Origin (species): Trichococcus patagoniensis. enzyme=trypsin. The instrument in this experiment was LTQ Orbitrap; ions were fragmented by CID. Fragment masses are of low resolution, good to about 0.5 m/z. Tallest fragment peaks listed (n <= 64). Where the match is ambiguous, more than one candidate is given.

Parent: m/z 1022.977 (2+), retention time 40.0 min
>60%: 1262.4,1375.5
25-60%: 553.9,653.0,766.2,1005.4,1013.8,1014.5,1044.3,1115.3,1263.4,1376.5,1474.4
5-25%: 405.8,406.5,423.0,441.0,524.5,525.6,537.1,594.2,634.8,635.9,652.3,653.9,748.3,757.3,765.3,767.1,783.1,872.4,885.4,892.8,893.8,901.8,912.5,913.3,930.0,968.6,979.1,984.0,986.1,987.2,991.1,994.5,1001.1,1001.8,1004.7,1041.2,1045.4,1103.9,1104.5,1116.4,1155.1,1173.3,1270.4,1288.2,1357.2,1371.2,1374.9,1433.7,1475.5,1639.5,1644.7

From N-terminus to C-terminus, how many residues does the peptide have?
20 amino acid residues.

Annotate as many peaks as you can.
y5 537.1, y6 594.2, y7 757.3, y8 872.4, y9 987.2, y10 1044.3, y11 1115.3, y12 1262.4, y13 1375.5, y16 1644.7, y18 2+ 901.8, y18-H2O 2+ 892.8, b5-NH3 441.0, b7-H2O 652.3, b8-H2O 765.3, b9-NH3 913.3, b13-H2O 1270.4, p-H2O 2+ 1013.8, y10 M+1 1045.4, y11 M+1 1116.4, y12 M+1 1263.4, y13 M+1 1376.5

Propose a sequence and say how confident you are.
QNGTGLVIFAGDDYGMGSSR
P(correct): 99%
Could also be: none in contention

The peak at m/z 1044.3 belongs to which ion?
The peak at m/z 1044.3 comes from y10, that is, the last 10 residues (GDDYGMGSSR), charge 1+.

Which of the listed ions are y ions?
y5, y6, y7, y8, y9, y10, y11, y12, y13, y16 and y18.